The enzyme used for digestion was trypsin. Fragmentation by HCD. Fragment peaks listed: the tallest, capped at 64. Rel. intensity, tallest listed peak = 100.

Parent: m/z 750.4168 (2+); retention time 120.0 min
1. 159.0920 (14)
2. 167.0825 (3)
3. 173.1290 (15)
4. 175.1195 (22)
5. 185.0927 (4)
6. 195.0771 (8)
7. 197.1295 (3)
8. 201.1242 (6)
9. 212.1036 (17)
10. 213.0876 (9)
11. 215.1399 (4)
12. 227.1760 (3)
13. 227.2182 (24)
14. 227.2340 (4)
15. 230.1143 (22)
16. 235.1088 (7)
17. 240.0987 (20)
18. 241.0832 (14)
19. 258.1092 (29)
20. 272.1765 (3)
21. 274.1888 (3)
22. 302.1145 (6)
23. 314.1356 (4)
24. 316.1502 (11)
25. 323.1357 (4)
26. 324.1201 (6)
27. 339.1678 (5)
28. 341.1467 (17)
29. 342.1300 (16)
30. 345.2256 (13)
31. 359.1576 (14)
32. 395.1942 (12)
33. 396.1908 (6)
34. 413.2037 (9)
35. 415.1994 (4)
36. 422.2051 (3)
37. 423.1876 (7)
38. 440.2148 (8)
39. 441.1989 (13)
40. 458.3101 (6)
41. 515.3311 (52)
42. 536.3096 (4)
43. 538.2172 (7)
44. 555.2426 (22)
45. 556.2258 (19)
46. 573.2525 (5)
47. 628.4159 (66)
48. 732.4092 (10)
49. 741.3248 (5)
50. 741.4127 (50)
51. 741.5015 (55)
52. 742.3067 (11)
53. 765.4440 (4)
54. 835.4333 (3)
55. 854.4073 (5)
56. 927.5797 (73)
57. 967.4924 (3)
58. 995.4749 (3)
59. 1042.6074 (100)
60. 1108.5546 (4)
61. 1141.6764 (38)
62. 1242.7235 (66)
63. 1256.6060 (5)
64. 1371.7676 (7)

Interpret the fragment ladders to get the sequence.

Given a precursor m/z of 750.4168 and a charge of 2+, the neutral mass equals 1498.819 Da.

y ions in order from the C-terminus, measured from water plus a proton (19.018):
y1 175.1195: +156.1017 = R
y2 274.1888: +99.0693 = V
y3 345.2256: +71.0368 = A
y4 458.3101: +113.0845 = L/I
y5 515.3311: +57.0210 = G
y6 628.4159: +113.0848 = L/I
y7 741.5015: +113.0856 = L/I
y8 927.5797: +186.0782 = W
y9 1042.6074: +115.0277 = D
y10 1141.6764: +99.0690 = V
y11 1242.7235: +101.0471 = T
y12 1371.7676: +129.0441 = E
From: last y ion; to: whole peptide (MH+); difference: 128.06 = Q

b fragments, read from the N-terminus, starting with one proton (1.007):
b2 258.1092: +257.1019 = a gap (could be A + W, or E + Q, in either order)
b3 359.1576: +101.0484 = T
b5 573.2525: +214.0949 = a gap (could be D + V, in either order)

Spectrum assigned to QETVDWLLGLAVR (calc. 1498.814 Da). Caveat: nothing in these steps tells L from I.

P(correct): 99%
Peak annotations:
159.0920: W immonium
173.1290: int(TV-28)
175.1195: y1
201.1242: int(TV)
227.1760: int(LL)
230.1143: a2
240.0987: b2-18
241.0832: b2-17
258.1092: b2
274.1888: y2
302.1145: int(DW)
316.1502: int(TVD)
341.1467: b3-18
342.1300: b3-17
345.2256: y3
359.1576: b3
415.1994: int(DWL)
440.2148: b4-18
441.1989: b4-17
458.3101: y4
515.3311: y5
555.2426: b5-18
556.2258: b5-17
573.2525: b5
628.4159: y6
741.3248: b6-18
741.4127: p-18^2
741.5015: y7
742.3067: b6-17
854.4073: b7-18
927.5797: y8
967.4924: b8-18
1042.6074: y9
1141.6764: y10
1242.7235: y11
1371.7676: y12